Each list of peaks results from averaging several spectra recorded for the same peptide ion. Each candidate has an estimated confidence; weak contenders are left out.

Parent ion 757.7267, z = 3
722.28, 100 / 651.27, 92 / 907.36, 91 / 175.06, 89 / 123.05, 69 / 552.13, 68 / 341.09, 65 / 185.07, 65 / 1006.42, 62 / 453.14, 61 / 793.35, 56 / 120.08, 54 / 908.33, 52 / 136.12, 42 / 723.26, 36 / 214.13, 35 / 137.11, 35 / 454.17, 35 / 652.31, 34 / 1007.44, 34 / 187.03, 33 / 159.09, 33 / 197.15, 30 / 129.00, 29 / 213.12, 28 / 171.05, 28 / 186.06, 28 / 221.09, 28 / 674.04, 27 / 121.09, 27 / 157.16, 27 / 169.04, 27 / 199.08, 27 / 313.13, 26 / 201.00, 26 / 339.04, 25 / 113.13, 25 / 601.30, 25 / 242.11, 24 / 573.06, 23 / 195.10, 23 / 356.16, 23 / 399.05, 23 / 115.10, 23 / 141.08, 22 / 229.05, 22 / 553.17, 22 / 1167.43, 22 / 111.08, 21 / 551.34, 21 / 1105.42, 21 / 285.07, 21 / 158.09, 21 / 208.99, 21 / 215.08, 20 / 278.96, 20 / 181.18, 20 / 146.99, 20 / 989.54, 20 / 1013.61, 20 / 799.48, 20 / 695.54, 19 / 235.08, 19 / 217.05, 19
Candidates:
1. LVQLFSEYGEVVNAAVVYDR, 0.99
Molecular formula: C104H159N25O32
Intensity explained: 52%
Peak assignments: 120.08 is imm F; 136.12 is imm Y; 171.05 is b3 2+; 175.06 is y1; 185.07 is a2; 195.10 is b2-H2O; 213.12 is b2; 313.13 is a3; 341.09 is b3; 453.14 is y3; 552.13 is y4; 601.30 is b5; 651.27 is y5; 652.31 is y5 13C; 722.28 is y6; 723.26 is y6 13C; 793.35 is y7; 907.36 is y8; 908.33 is y8 13C; 1006.42 is y9; 1007.44 is y9 13C; 1105.42 is y10

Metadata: The sample under study is from Zea mays. These are HCD spectra. Expect fragment mass errors of up to 0.5 m/z.